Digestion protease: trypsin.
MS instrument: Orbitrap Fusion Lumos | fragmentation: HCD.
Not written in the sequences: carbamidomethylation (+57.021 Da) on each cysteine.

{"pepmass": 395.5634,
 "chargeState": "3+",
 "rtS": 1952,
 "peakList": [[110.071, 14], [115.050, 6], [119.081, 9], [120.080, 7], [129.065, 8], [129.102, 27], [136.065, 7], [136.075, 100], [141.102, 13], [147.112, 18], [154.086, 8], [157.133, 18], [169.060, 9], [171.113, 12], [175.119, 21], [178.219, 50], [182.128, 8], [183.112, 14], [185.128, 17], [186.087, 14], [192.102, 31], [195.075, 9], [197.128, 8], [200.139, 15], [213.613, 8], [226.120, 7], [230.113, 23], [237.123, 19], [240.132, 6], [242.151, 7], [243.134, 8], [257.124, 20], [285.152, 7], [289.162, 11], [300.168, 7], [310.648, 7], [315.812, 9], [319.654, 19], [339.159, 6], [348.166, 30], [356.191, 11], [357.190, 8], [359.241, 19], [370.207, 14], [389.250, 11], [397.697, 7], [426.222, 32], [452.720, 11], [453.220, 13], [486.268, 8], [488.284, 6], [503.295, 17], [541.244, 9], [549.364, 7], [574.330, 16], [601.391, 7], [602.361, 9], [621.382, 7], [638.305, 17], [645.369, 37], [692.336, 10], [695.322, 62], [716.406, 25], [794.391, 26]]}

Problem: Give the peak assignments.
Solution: 147.112: y1; 389.250: y2; 503.295: y3; 574.330: y4; 645.369: y5; 716.406: y6; 185.128: b2; 242.151: b3; 370.207: b4; 129.102: y1-H2O; 486.268: y3-NH3; 157.133: a2

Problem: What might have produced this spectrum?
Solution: IAGQVAAANK(gg)K
Assignment confidence: very high
Not ruled out: none in contention

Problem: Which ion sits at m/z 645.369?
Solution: What appears at m/z 645.369 is y5, namely the last 5 residues (AANKK), charge 1+.

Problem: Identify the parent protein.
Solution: Small ribosomal subunit protein eS19 (RPS19, P39019), residues 134 to 144.

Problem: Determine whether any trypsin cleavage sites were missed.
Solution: No missed sites.